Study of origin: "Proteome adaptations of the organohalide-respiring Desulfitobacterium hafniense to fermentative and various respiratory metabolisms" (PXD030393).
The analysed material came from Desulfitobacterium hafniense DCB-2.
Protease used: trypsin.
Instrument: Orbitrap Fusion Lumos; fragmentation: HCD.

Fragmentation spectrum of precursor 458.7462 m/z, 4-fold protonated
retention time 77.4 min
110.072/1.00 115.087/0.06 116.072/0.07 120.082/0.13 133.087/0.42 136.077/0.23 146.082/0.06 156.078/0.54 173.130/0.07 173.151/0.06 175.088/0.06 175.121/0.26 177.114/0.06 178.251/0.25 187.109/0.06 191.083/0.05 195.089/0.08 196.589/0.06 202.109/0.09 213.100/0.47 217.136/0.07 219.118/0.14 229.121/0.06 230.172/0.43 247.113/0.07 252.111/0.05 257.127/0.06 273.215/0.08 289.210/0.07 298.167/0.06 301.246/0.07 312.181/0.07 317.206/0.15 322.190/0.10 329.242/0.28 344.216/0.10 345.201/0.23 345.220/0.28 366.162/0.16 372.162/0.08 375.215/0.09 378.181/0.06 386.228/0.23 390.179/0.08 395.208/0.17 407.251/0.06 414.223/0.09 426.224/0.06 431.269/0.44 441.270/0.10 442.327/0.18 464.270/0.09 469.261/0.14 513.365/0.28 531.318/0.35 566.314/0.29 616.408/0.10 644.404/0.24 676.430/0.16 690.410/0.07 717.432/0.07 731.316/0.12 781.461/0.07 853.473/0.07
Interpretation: [+229.1629]-VLAYHNSHDPFFR
Assignment confidence: 99%
Mods: a TMT 6/10/11-plex tag on the N-terminus
Calculated monoisotopic mass: 1830.9368 Da
Error: +10.3 ppm
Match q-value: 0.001
Protein: 4-alpha-glucanotransferase (Dhaf_3195, B8G1G2)
Observed mass: 1830.956 Da
Order not shown by the fragments: S7-D9
Peak labels:
| m/z | ion |
|---|---|
| 175.121 | y1 |
| 322.190 | y2 |
| 469.261 | y3 |
| 566.314 | y4 |
| 329.242 | b1 |
| 442.327 | b2 |
| 513.365 | b3 |
| 676.430 | b4 |
| 407.251 | b5^2 |
| 464.270 | b6^2 |
| 301.246 | a1 |
| 110.072 | H immonium |
| 120.082 | F immonium |
| 136.077 | Y immonium |
| 230.172 | whole tag |